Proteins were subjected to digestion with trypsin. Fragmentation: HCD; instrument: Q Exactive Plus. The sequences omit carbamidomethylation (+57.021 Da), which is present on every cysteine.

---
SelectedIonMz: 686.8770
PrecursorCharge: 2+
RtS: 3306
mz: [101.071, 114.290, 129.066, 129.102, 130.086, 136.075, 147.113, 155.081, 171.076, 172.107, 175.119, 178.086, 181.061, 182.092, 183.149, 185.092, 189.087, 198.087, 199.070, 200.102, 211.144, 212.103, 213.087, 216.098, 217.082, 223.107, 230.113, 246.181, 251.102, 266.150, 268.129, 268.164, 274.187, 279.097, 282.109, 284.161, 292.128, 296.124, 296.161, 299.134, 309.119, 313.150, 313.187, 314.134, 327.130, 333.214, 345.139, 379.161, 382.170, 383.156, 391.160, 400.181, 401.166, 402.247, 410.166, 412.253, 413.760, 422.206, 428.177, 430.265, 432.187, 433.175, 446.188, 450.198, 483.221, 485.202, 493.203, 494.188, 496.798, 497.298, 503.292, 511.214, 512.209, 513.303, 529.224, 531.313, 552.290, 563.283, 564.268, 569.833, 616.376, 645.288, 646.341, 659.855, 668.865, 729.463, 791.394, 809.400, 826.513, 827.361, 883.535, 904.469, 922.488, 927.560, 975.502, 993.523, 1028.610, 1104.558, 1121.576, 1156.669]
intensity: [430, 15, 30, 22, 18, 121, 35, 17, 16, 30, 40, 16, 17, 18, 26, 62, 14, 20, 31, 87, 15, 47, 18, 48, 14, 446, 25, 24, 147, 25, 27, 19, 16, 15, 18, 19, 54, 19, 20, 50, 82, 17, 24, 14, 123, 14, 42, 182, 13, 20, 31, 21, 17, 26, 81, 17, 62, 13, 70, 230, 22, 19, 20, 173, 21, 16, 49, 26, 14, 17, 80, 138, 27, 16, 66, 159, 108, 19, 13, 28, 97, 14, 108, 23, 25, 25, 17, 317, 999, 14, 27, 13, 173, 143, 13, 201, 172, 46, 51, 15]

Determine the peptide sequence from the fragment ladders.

Given a precursor m/z of 686.8770 and a charge of 2+, the neutral mass equals 1371.739 Da.

y series, read from the C-terminus, starting from water plus a proton (19.018):
y1 175.119: +156.101 = R
y2 274.187: +99.068 = V
y3 402.247: +128.060 = Q
y4 503.292: +101.045 = T
y5 616.376: +113.084 = L/I
y6 729.463: +113.087 = L/I
y7 826.513: +97.050 = P
y8 927.560: +101.047 = T
y9 1028.610: +101.050 = T
y10 1156.669: +128.059 = Q
MH+ - last y ion: 216.08 = a gap that may be D + T, or E + S (this step gives no order)

The b ions, taken from the N-terminus, build up from a proton (1.007):
b2 217.082: +216.075 = a gap that may be D + T, or E + S (this step gives no order)
b3 345.139: +128.057 = Q
b4 446.188: +101.049 = T

So far the sequence reads [216.075]QTTPLLTQVR, with masses in place of the unread parts. Read L as L or I.

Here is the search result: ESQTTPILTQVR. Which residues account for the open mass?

216.075 = ES (calculated 216.075)
Peptide mass: 1371.736 Da (calculated).

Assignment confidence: 99%
Interpreted peaks: 826.51 is y7, 101.07 is immonium Q, 1028.61 is y9, 927.56 is y8, 327.13 is b3-H2O, 616.38 is y5, 503.29 is y4, 428.18 is b4-H2O, 529.22 is b5-H2O, 413.76 is y7²⁺, 345.14 is b3, 175.12 is y1, 199.07 is b2-H2O, 569.83 is y10-H2O²⁺, 402.25 is y3, 729.46 is y6, 446.19 is b4, 274.19 is y2, 1156.67 is y10, 217.08 is b2, 189.09 is a2
Looks chimeric with: SYQAIYDTPSVK/2 at m/z 686.34, with 147.11 is y1, 246.18 is y2, 251.10 is b2, 333.21 is y3, 379.16 is b3, 430.27 is y4, 450.20 is b4, 531.31 is y5, 563.28 is b5, 646.34 is y6, 809.40 is y7, 922.49 is y8, 993.52 is y9, 1121.58 is y10